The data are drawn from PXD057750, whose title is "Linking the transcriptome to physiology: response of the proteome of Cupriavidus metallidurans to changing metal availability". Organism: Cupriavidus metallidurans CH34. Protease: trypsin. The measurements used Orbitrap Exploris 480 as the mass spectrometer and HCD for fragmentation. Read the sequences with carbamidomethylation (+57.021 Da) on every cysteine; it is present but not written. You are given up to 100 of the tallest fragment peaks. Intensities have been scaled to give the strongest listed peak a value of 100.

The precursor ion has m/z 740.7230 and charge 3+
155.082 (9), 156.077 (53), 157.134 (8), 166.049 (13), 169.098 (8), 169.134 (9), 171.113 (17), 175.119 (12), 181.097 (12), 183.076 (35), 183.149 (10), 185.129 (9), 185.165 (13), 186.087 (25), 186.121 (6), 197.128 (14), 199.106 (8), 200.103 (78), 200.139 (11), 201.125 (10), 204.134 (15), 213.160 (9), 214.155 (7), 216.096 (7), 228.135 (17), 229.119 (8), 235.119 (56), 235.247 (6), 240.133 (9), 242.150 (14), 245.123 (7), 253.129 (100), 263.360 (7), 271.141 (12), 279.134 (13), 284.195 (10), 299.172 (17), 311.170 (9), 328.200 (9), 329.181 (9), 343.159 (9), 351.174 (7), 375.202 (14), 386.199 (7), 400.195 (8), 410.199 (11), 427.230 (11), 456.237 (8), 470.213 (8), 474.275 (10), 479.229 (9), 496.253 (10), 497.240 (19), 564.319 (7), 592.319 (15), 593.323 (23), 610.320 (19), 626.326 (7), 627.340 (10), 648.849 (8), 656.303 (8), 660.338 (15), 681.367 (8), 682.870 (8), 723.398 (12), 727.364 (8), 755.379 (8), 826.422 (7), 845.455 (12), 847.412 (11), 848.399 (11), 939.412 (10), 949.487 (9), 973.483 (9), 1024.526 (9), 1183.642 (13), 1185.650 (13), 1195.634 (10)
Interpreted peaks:
- y1, 156.08
- y2, 253.13
- y3, 400.20
- b2, 200.10
- b3, 271.14
- y2-H2O, 235.12
- b2-NH3, 183.08
- b20-NH3 2+, 1024.53
- int. GLL, 284.20
- int. ASVA, 329.18
- int. GLDG, 343.16
- int. NHV, 351.17
- int. NLF, 375.20
- int. AFNH, 470.21
Plausible peptides:
#1 AQASVAFNHVGLDGLLNLFPH (highly likely, 90%)
PTMs: none | Elemental formula: C102H154N28O28 | Monoisotopic mass: 2219.1487 Da | Error: -0.7 ppm | Bond coverage: 5 of 20 | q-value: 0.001 | From protein: Phosphoserine phosphatase (serB, Q1LNM5) | Protein's organism: Cupriavidus metallidurans | Precursor neutral mass: 2219.147 Da